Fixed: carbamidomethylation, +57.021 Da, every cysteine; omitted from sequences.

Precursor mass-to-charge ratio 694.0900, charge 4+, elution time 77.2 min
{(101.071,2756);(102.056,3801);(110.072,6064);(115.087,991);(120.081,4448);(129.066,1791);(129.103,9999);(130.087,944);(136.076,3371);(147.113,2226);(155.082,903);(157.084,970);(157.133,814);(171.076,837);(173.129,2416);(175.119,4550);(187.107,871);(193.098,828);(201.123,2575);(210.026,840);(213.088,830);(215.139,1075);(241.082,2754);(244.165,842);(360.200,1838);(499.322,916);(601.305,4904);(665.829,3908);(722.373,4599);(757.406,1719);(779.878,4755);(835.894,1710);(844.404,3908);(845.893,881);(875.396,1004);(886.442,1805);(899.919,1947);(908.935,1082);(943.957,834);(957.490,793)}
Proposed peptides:
1. TGKIVEEEAQEDLEGLRGSQNEGAGR via the M+1 peak | 90%
Calculated monoisotopic mass: 2771.3322 Da
Matched intensity: 51%
Species: Homo sapiens
Measured neutral mass: 2772.331 Da (M+1 peak)
Order not fixed by the main ion series: T1-V5, G15-R17, G18-E22, G23-G25
Identified fragments:
ion	m/z
y1	175.119
y4	360.200
y9	875.396
y12^2+	601.305
y13^2+	665.829
y14^2+	722.373
y15^2+	779.878
y16^2+	844.404
y18^2+	943.957
b5	499.322
b7	757.406
b8	886.442
b9	957.490
y16-NH3^2+	835.894
y17-NH3^2+	899.919
int. GA	129.066
immonium Q	101.071
immonium E	102.056

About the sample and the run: Organism of origin: Homo sapiens. Sample conditions: material: peripheral blood mononuclear cells; treatment: untreated control; extract: cytoplasmic proteins; method: LC-MS/MS, Q Exactive. The proteins had been digested by trypsin. Fragmentation type: HCD.